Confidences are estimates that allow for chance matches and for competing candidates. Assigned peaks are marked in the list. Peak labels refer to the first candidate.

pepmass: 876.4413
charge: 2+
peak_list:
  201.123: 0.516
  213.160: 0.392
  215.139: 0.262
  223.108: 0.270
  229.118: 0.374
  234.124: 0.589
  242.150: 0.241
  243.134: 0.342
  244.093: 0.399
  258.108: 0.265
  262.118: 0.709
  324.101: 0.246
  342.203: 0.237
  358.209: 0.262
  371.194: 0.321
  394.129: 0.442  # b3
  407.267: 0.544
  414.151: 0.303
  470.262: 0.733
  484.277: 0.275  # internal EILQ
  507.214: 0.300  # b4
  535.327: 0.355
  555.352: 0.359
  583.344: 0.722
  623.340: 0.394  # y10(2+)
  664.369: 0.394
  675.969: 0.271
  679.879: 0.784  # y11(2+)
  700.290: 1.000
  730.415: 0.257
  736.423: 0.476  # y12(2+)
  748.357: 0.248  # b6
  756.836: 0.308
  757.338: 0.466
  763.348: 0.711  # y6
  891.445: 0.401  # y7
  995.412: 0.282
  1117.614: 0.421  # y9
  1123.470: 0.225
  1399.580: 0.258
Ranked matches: {"C(triox)EILQLLKPMC(cam)EVK": "fairly high"}
Calculated mass: 1750.8668 Da
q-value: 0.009
Source protein: Serine-protein kinase ATM (ATM, Q13315)

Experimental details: The biological material was derived from Homo sapiens. Recorded for this sample: material: purified recombinant MRN complex with ATM and DNA; strain: Expi293F (expression host); treatment: BS3 crosslinking with 80 bp dsDNA, ATP and ATM; extract: in-gel trypsin digest. The digesting enzyme was trypsin. The spectra were recorded on Orbitrap Exploris 480. Fragment m/z values are singly charged equivalents where a charge could be assigned, and as recorded otherwise.